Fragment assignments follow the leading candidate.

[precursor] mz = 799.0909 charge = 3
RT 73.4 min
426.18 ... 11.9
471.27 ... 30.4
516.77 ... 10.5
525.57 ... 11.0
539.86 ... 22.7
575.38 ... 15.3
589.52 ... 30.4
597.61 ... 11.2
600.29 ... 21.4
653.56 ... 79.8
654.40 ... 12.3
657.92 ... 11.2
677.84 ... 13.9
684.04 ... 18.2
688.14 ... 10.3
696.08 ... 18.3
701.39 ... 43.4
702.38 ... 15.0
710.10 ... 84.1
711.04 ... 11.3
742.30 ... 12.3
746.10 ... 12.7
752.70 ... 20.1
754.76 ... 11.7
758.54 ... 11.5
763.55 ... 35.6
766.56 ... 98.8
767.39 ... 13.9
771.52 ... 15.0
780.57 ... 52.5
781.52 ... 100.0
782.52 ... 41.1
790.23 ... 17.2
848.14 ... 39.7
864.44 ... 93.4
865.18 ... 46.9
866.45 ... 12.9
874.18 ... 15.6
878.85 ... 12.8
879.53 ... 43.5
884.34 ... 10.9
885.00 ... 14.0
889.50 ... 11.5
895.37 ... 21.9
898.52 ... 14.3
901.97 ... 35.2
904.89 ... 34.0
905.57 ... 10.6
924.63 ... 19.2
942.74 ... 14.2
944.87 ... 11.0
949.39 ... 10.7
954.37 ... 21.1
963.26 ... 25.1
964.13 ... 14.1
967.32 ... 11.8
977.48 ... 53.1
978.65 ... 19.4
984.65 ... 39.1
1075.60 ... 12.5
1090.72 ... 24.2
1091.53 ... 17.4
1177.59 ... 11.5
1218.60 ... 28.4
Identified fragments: 471.27 is y5, 600.29 is y6 +E, 701.39 is y7 +T, 864.44 is y8 +Y, 977.48 is y9 +L, 1090.72 is y10 +L, 1218.60 is y11 +Q, 539.86 is b10^2+, 1177.59 is b11 +V, 589.52 is b11^2+, 653.56 is b12^2+ +Q, 710.10 is b13^2+ +L, 766.56 is b14^2+ +L, 848.14 is b15^2+ +Y, 898.52 is b16^2+ +T, 963.26 is b17^2+ +E, 1075.60 is b20^2+ +PGA, 889.50 is b16-H2O^2+, 702.38 is y7 iso1, 978.65 is y9 iso1, 1091.53 is y10 iso1
First choice: LSGVRDGQQHVQLLYTEPGAAR
Posterior probability: 0.90
Chemical formula: C103H167N33O33
Monoisotopic mass: 2394.2404 Da
Bond coverage: 9 of 21
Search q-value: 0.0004
Observed mass: 2394.251 Da
Residues the ladder does not order: L1-H10, P18-A20, A21-R22

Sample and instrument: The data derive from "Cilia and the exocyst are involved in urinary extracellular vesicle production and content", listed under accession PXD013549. Source organism: Canis lupus familiaris. Sample conditions: strain: MDCK; material: extracellular vesicles from conditioned medium; medium: MEM with 5% exosome-depleted FBS; extract: ultracentrifugation pellet, tryptic digest. For digestion, trypsin was used. The instrument used was LTQ Orbitrap Elite. Fragment tolerance: 0.5 m/z.